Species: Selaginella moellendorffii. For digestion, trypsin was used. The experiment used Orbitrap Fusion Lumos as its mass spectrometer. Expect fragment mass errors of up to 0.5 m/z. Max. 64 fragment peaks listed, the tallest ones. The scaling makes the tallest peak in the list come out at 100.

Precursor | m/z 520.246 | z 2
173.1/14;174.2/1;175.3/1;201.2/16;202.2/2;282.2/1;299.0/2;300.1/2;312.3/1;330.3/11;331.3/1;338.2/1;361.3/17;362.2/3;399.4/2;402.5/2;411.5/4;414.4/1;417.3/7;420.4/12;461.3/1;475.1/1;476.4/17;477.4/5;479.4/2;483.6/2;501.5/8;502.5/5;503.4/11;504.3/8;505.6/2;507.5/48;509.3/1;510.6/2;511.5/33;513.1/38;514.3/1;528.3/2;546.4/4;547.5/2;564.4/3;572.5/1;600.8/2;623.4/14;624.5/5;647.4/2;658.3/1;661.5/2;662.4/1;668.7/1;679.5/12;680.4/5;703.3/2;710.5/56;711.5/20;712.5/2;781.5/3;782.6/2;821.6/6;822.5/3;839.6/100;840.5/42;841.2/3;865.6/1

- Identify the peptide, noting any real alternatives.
  SLESFDWR
Confidence in the match: firm, 99%

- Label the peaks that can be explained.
  361.3 (y2 +WR), 476.4 (y3 +D), 623.4 (y4 +F), 710.5 (y5 +S), 839.6 (y6 +E), 420.4 (y6 2+), 201.2 (b2 +SL), 330.3 (b3 +E), 417.3 (b4 +S), 564.4 (b5 +F), 679.5 (b6 +D), 821.6 (y6-H2O), 546.4 (b5-H2O), 173.1 (a2), 511.5 (precursor-H2O 2+), 362.2 (y2 iso1), 477.4 (y3 iso1), 547.5 (b5-H2O iso1), 624.5 (y4 iso1), 680.4 (b6 iso1), 711.5 (y5 iso1), 840.5 (y6 iso1)